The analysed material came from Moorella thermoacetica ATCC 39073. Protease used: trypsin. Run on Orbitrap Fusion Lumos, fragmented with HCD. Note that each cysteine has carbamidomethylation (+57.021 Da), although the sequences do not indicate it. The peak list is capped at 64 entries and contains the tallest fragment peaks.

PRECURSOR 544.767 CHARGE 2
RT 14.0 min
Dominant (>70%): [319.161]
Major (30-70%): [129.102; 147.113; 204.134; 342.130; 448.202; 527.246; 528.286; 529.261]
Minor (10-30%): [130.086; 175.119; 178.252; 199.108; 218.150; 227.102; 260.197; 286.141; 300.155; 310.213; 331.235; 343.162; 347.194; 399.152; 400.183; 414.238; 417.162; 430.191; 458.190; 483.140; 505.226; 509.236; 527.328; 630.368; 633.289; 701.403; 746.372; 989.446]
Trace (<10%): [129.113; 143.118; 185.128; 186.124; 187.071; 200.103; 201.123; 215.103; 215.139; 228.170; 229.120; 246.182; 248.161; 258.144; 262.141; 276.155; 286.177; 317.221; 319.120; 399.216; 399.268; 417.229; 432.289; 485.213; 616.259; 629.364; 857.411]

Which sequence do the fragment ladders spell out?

Precursor m/z = 544.767, charge = 2+, neutral mass = 1087.519 Da.

Starting from water plus a proton (19.018), the y series reads from the C-terminus:
y1 147.113: +128.095 = K
y2 262.141: +115.028 = D
y ion 448.202: +186.061 = a gap that could be W, or A + D, or E + G
y ion 505.226: +57.024 = G
y ion 633.289: +128.063 = Q
y ion 746.372: +113.083 = L/I
y ion 989.446: +243.074 = a gap that could be D + Q, or E + N
The whole peptide (MH+) lies 99.08 above the last y ion, matching V

b series read N-terminus first; origin at a proton (1.007):
b2 215.103: +214.096 = a gap that could be D + V
b3 343.162: +128.059 = Q

Given the precursor mass, the b ion at 215.103 and the y ion at 989.446 break bonds that are 115.01 apart: D

Together the steps give VDQLQG<186.061>DK, with each open stretch written as its mass. L = Leu or Ile.

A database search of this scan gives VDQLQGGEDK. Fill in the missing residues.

GE accounts for the 186.061 gap (calc. 186.064).
Peptide mass: 1087.515 Da (calculated).

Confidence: 99%
Fragment matches:
y1	147.11
y2	262.14
y4	448.20
y5	505.23
y6	633.29
y7	746.37
y9	989.45
b2	215.10
b3	343.16
y1-H2O	129.10
y1-NH3	130.09
y4-H2O	430.19
y6-NH3	616.26
y8-NH3	857.41